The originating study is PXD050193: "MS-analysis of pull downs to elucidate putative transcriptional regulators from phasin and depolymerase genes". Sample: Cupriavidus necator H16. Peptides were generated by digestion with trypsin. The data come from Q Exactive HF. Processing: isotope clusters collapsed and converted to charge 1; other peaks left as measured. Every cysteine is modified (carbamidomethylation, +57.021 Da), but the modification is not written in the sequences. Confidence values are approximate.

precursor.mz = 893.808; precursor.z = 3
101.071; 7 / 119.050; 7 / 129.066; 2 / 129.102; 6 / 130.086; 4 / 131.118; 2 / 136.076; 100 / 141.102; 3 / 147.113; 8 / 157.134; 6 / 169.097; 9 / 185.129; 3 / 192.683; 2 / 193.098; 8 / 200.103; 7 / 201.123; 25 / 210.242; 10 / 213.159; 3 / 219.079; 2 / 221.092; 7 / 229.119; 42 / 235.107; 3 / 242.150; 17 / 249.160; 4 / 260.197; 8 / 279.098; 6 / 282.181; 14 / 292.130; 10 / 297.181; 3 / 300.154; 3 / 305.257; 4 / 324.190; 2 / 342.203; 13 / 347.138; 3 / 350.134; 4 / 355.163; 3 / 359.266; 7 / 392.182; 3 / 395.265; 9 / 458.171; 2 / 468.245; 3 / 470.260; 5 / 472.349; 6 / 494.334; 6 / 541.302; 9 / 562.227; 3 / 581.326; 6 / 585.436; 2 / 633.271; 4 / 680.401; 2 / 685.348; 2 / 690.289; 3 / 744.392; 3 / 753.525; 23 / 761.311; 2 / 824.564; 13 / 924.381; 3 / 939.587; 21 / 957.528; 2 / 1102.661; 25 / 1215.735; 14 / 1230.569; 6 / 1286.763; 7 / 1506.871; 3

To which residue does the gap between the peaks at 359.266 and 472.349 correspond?
The interval measures 113.083 and matches leucine or isoleucine (L/I), residue mass 113.084.

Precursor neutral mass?
The neutral mass is 2678.402 Da, from (m/z − 1.00728) × 3.

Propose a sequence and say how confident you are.
DLLQAGSAQM(+15.99)AAGYALYDAPALLVLK, probability 0.99

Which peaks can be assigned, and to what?
  101.07 immonium Q
  129.07 int AG
  129.10 y1-H2O
  130.09 y1-NH3
  136.08 immonium Y
  141.10 int AP-CO
  147.11 y1
  157.13 int AL-CO
  169.10 int AP
  185.13 int AL
  193.10 int GY-CO
  200.10 int QA
  201.12 a2
  213.16 int LV
  219.08 int M(+15.99)A
  221.09 int GY
  229.12 b2
  235.11 int YA
  242.15 int LQ
  260.20 y2
  279.10 int YD
  282.18 int PAL
  292.13 int AGY
  324.19 b3-H2O
  342.20 b3
  347.14 int AQM(+15.99)
  350.13 int YDA
  355.16 int DAPA
  359.27 y3
  392.18 int LYD
  395.27 int PALL
  470.26 b4
  472.35 y4
  494.33 int PALLV
  541.30 b5
  585.44 y5
  685.35 b7
  753.53 y7
  824.56 y8
  939.59 y9
  1102.66 y10
  1215.74 y11
  1230.57 b13
  1286.76 y12
  1506.87 y14

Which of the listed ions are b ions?
b2, b3, b4, b5, b7 and b13.

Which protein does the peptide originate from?
fructose-bisphosphatase (PHG027, Q7WXT9), residues 151 to 176.

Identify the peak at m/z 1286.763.
The ion y12 gives the peak at m/z 1286.763; it corresponds to the last 12 residues (ALYDAPALLVLK), charge 1+.